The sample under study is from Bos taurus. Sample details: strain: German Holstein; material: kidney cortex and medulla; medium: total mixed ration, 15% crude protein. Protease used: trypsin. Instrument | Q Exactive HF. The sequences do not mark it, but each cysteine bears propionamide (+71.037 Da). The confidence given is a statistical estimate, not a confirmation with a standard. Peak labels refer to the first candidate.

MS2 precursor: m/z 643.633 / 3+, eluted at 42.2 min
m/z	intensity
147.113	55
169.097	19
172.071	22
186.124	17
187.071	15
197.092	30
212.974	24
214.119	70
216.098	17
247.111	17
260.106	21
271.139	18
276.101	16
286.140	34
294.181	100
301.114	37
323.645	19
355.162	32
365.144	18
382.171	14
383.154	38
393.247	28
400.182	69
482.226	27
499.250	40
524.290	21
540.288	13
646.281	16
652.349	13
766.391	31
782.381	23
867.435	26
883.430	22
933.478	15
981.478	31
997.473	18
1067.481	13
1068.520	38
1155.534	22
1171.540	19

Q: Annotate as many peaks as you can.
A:
147.113 y1 +K
294.181 y2 +F
393.247 y3 +V
524.290 y4 +M
652.349 y5 +Q
766.391 y6 +N
867.435 y7 +T
981.478 y8 +N
1068.520 y9 +S
1155.534 y10 +S
214.119 b2 +VN
271.139 b3 +G
400.182 b4 +E
499.250 b5 +V
646.281 b6 +M(+15.99)
197.092 b2-NH3
382.171 b4-H2O
383.154 b4-NH3
482.226 b5-NH3
186.124 a2
172.071 int. NG
187.071 int. GE
216.098 int. QS
247.111 int. VM(+15.99)
260.106 int. QM
276.101 int. M(+15.99)Q
286.140 int. GEV
301.114 int. NGE

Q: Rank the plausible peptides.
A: VNGEVM(+15.99)QSSNTNQMVFK
Assignment confidence: almost certain

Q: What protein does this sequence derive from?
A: Oxaloacetate tautomerase FAHD2A, mitochondrial (FAHD2A, F1MLX0), residues 239 to 255.

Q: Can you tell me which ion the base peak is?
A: The identity of the m/z 294.181 peak is y2: the last 2 residues (FK), charge 1+.

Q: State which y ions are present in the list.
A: y1, y2, y3, y4, y5, y6, y7, y8, y9 and y10.

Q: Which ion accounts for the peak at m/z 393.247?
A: That peak, m/z 393.247, is y3: the last 3 residues (VFK), charge 1+.